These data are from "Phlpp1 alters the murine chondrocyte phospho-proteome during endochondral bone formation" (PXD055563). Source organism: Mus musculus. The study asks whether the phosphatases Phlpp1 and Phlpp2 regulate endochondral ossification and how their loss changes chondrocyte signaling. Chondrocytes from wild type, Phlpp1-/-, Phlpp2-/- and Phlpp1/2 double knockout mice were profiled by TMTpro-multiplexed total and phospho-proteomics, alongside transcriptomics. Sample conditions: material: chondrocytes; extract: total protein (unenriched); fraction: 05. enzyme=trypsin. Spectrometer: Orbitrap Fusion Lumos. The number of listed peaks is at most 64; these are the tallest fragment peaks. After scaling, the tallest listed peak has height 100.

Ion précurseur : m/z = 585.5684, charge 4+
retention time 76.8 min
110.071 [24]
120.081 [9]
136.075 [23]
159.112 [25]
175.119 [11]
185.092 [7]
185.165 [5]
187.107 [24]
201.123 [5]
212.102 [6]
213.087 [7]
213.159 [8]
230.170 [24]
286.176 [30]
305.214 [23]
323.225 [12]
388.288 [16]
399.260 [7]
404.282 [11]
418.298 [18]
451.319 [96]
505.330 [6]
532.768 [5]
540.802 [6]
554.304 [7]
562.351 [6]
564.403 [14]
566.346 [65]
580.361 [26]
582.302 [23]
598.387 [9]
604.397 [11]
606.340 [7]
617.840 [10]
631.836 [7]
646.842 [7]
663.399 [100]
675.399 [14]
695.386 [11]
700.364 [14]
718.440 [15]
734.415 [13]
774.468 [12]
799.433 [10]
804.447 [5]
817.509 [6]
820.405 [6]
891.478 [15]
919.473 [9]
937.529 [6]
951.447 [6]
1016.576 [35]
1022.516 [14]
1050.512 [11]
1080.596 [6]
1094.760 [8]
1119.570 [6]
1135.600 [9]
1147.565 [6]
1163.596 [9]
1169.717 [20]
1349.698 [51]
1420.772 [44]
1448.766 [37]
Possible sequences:
#1 SVVLMSHLGRPDGVPMPDK(+304.21) (99%)
Modified residues: a TMTpro tag on K19
Calculated monoisotopic mass: 2338.2462 Da
Cleavages seen: 10 of 18
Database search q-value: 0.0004
Protein match: Phosphoglycerate kinase 1 (Pgk1, P09411)
What each peak is: 451.319 -> y1, 566.346 -> y2, 663.399 -> y3, 187.107 -> b2, 286.176 -> b3, 399.260 -> b4, 1080.596 -> b10, 540.802 -> b10++, 646.842 -> b12++, 1349.698 -> b13, 1448.766 -> b14, 159.112 -> a2, 1420.772 -> a14, 185.092 -> internal PD-CO, 185.165 -> internal VL-CO, 213.087 -> internal PD, 213.159 -> internal VL, 110.071 -> imm. H, 305.214 -> intact tag